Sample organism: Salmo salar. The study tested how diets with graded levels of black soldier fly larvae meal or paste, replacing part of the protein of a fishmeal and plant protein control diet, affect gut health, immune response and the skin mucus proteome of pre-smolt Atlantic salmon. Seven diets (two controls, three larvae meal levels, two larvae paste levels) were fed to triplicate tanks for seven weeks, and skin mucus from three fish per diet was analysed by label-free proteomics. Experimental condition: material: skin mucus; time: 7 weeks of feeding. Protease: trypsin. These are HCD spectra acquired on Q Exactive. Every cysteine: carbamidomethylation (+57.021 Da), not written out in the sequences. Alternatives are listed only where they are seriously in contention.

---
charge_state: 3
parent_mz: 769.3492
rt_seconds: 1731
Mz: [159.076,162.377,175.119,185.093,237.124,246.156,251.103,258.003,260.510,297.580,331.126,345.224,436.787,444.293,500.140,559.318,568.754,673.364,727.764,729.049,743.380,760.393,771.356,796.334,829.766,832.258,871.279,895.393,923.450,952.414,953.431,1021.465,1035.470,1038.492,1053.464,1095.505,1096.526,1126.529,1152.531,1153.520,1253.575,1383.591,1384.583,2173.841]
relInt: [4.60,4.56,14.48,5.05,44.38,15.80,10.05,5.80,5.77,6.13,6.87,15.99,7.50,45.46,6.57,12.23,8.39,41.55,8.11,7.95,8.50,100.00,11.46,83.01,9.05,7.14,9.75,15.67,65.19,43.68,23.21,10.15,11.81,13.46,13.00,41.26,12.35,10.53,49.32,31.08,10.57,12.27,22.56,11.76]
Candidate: TYERMDVGTTGGDYSNDVVAR [0.99]
PTMs: none
Error: -1.0 ppm
Backbone bonds with an ion: 16 of 20
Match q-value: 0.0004
Precursor neutral mass: 2305.026 Da
Assigned peaks:
  159.076 int(GT)
  175.119 y1
  237.124 a2
  246.156 y2
  251.103 int(YS)
  331.126 int(TGGD)
  345.224 y3
  444.293 y4
  559.318 y5
  568.754 b10-H2O++
  673.364 y6
  760.393 y7
  796.334 b6
  895.393 b7
  923.450 y8
  952.414 b8
  1021.465 y19++
  1035.470 b9-H2O
  1038.492 y9
  1053.464 b9
  1095.505 y10
  1152.531 y11
  1153.520 p++
  1253.575 y12
  1383.591 b13